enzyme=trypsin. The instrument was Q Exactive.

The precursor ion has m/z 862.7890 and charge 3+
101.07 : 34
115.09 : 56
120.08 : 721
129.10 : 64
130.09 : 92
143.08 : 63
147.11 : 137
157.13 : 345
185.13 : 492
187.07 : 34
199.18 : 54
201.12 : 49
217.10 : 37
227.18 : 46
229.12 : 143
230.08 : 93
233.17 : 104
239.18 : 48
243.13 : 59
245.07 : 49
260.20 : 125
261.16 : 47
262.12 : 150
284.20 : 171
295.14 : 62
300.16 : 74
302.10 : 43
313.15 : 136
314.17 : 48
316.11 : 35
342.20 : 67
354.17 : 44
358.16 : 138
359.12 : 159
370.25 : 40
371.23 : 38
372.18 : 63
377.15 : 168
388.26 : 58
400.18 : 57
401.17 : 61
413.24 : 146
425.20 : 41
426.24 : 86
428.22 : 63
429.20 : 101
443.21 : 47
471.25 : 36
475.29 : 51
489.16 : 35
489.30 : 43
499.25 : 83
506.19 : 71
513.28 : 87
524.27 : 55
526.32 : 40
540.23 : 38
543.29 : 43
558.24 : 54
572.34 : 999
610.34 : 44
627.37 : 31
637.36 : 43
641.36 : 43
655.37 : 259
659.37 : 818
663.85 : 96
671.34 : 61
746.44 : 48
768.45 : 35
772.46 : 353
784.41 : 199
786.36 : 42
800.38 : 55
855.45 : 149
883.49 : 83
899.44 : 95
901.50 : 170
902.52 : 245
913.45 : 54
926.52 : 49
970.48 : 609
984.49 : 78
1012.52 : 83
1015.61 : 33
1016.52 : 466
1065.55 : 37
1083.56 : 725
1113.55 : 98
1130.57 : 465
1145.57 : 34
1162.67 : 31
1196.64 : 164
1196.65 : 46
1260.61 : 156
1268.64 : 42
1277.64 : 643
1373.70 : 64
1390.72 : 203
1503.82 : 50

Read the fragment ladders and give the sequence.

Precursor record: m/z 862.7890 | charge 3+ | neutral mass 2585.345 Da.

From a start of water plus a proton (19.018), the y ions read from the C-terminal end:
y1 147.11: +128.09 = K
y2 260.20: +113.09 = L/I
y3 388.26: +128.06 = Q
y4 475.29: +87.03 = S
y5 572.34: +97.05 = P
y6 659.37: +87.03 = S
y7 772.46: +113.09 = L/I
y8 901.50: +129.04 = E
y9 1016.52: +115.02 = D
y10 1130.57: +114.05 = N
y11 1277.64: +147.07 = F
y12 1390.72: +113.08 = L/I
y13 1503.82: +113.10 = L/I
Delta (MH+ - last y): 1082.53 = a stretch of undetermined residues

b-ion ladder, read starting at the N-terminus, from a single proton (1.007):
b2 185.13: +184.12 = possibly A + L/I
b3 284.20: +99.07 = V
b4 413.24: +129.04 = E
b6 655.37: +242.13 = possibly E + L/I, or K + N
b7 784.41: +129.04 = E
b8 855.45: +71.04 = A
b9 970.48: +115.03 = D
b10 1083.56: +113.08 = L/I
b11 1196.64: +113.08 = L/I

Partial sequence: [184.12 Da]VE[242.13 Da]EADLLLFNDELSPSQLK. Each L may be isoleucine.

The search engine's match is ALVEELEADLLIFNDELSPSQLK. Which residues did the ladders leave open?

AL weighs 184.121, for the gap of 184.12.
EL weighs 242.127, for the gap of 242.13.
Whole peptide: calculated 2585.348 Da, measured 2585.345.

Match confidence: high
Matched peaks:
147.11: y1 +K
260.20: y2 +L
388.26: y3 +Q
475.29: y4 +S
572.34: y5 +P
659.37: y6 +S
772.46: y7 +L
901.50: y8 +E
1016.52: y9 +D
1130.57: y10 +N
1277.64: y11 +F
1390.72: y12 +I
1503.82: y13 +L
185.13: b2 +AL
284.20: b3 +V
413.24: b4 +E
655.37: b6 +EL
784.41: b7 +E
855.45: b8 +A
970.48: b9 +D
1083.56: b10 +L
1196.64: b11 +L
129.10: y1-H2O
130.09: y1-NH3
370.25: y3-H2O
371.23: y3-NH3
641.36: y6-H2O
883.49: y8-H2O
1113.55: y10-NH3
1260.61: y11-NH3
1373.70: y12-NH3
524.27: b5-H2O
637.36: b6-H2O
1065.55: b10-H2O
157.13: a2
627.37: a6
187.07: internal-AD
199.18: internal-LL-CO
201.12: internal-LS
227.18: internal-LL
229.12: internal-VE
230.08: internal-ND
233.17: internal-IF-CO
243.13: internal-EL
261.16: internal-IF
262.12: internal-FN
295.14: internal-PSQ-H2O
300.16: internal-ADL
313.15: internal-PSQ
314.17: internal-LEA
316.11: internal-EAD
342.20: internal-LVE
358.16: internal-VEE
359.12: internal-NDE
377.15: internal-FND
400.18: internal-SPSQ
426.24: internal-PSQL
429.20: internal-LEAD
443.21: internal-ELEA
471.25: internal-LVEE
506.19: internal-FNDE
101.07: imm(Q)
120.08: imm(F)